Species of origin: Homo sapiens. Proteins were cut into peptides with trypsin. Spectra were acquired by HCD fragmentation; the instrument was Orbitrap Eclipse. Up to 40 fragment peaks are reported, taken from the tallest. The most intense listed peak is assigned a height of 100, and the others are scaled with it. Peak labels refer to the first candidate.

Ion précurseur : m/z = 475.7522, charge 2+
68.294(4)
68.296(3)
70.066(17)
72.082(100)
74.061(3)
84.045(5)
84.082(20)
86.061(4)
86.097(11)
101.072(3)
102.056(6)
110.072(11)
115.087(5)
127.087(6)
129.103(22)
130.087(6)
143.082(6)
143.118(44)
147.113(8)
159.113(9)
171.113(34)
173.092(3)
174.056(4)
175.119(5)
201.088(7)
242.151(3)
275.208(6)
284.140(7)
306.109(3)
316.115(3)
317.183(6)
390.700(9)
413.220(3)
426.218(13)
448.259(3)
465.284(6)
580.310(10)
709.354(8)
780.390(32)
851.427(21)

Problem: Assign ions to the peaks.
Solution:
147.11 y1 +K
275.21 y2 +K
465.28 y3 +W[Trp->Kynurenin]
580.31 y4 +D
709.35 y5 +E
780.39 y6 +A
390.70 y6 2+
851.43 y7 +A
426.22 y7 2+
171.11 b2 +VA
242.15 b3 +A
129.10 y1-H2O
130.09 y1-NH3
448.26 y3-NH3
143.12 a2
115.09 internal-AA-CO
143.08 internal-AA
173.09 internal-AE-CO
201.09 internal-AE
306.11 internal-DW[Trp->Kynurenin]
316.12 internal-AED
72.08 Imm-V
84.05 Imm-E-H2O
84.08 Imm-K-NH3
102.06 Imm-E

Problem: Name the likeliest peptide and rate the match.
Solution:
1) VAAEDW[Trp->Kynurenin]KK (0.90)

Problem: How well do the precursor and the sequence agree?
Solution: Compared with the calculated m/z (475.7507), the error amounts to +3.1 ppm.

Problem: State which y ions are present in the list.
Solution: y1, y2, y3, y4, y5, y6 and y7.